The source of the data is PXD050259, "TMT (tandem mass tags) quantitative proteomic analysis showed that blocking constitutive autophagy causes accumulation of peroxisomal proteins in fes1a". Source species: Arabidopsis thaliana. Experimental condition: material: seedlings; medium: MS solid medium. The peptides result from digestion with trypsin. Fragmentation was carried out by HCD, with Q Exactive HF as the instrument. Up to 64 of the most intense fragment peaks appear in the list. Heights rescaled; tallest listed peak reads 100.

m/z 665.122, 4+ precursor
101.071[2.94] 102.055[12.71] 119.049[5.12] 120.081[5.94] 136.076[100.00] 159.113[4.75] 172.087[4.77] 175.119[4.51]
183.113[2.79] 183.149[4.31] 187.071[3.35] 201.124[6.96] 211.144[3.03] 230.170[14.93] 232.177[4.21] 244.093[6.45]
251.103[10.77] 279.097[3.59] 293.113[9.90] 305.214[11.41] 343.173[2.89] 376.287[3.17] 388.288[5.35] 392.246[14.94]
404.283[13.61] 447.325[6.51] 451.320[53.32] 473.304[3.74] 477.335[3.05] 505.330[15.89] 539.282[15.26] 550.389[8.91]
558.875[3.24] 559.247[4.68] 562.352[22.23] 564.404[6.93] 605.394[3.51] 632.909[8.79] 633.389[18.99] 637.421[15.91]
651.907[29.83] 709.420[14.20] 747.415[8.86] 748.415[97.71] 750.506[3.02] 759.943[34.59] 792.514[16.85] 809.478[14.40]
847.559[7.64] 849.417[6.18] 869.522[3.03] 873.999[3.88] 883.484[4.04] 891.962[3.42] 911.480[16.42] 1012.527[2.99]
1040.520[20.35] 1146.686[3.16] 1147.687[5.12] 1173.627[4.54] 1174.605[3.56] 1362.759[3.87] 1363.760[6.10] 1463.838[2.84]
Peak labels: 451.320 [y1], 550.389 [y2], 637.421 [y3], 750.506 [y4], 847.559 [y5], 558.875 [y7(2+)], 651.907 [y9(2+)], 709.420 [y10(2+)], 759.943 [y11(2+)], 809.478 [y12(2+)], 873.999 [y13(2+)], 392.246 [b1], 505.330 [b2], 562.352 [b3], 633.389 [b4], 748.415 [b5], 911.480 [b6], 1040.520 [b7], 849.417 [b13(2+)], 477.335 [a2], 605.394 [a4], 883.484 [a6], 1012.527 [a7], 183.113 [internal VT-H2O], 183.149 [internal LP-CO], 187.071 [internal AD], 201.124 [internal VT], 211.144 [internal LP], 244.093 [internal GAD], 251.103 [internal DY-CO], 279.097 [internal DY], 293.113 [internal YE], 343.173 [internal GER], 102.055 [immonium E], 136.076 [immonium Y], 305.214 [tag ion]
Putative peptide: (tmtpro)-SIGADYEVTDGERLPLSVK(tmtpro) (99%)
Chemical formula: C105[13C]14H195N25[15N]4O38; Explained intensity: 77%; Measured neutral mass: 2656.459 Da; Order taken from the database: G11-E12